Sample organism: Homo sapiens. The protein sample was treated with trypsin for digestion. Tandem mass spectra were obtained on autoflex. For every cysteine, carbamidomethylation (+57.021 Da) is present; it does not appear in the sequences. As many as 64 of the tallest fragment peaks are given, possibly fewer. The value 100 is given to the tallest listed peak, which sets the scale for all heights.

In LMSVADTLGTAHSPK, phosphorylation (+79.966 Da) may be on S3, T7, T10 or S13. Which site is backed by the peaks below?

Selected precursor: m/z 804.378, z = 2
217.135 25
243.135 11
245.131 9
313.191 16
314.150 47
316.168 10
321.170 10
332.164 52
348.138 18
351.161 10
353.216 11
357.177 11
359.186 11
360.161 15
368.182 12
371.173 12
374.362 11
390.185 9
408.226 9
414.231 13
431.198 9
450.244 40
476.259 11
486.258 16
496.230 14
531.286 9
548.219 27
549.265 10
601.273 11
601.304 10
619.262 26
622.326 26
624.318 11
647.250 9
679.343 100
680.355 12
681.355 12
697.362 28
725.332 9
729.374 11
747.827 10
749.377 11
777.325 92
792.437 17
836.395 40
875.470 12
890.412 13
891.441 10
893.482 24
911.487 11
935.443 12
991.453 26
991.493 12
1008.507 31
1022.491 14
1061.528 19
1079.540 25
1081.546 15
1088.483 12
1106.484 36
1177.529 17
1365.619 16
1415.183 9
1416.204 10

S13 bears the modification, and the peptide is LMSVADTLGTAHS(ph)PK. With the modification on S13 there is a fit to y4 at 548.219 and y5 at 619.262; with it on T10 there is not. y4 at 548.219, y5 at 619.262 and y7 at 777.325 can be matched with the modification on S13, but not with it on T7. The modification must be on S13, not on S3, to fit b3 at 332.164, y7 at 777.325 and y10 at 1106.484.

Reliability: 99%
Identified fragments:
217.135	a2
245.131	b2
313.191	y3-H3PO4
314.150	b3-H2O
332.164	b3
450.244	y4-H3PO4
496.230	y9++
548.219	y4
619.262	y5
622.326	y6-H3PO4
679.343	y7-H3PO4
747.827	y14++
777.325	y7
792.437	y8-H3PO4
890.412	y8
893.482	y9-H3PO4
991.453	y9
1008.507	y10-H3PO4
1079.540	y11-H3PO4
1088.483	y10-H2O
1106.484	y10
1177.529	y11